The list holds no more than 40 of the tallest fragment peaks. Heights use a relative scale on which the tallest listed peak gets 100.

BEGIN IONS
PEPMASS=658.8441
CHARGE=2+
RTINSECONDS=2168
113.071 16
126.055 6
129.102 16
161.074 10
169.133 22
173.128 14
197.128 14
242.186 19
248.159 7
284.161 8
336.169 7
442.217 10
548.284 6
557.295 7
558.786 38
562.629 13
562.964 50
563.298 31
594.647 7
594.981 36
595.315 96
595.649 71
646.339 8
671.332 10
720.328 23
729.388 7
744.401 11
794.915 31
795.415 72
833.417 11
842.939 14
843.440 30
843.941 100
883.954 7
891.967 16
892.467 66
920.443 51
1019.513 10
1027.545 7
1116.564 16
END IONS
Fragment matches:
248.159 → y2
129.102 → y1-H2O
Call: AAGEHIIDYVTK
Posterior probability: 60%
Alternative assignments: EEKQRQELEK (prob. 10%)

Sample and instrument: Proteins were digested with trypsin. Run on LTQ Orbitrap, fragmented with HCD.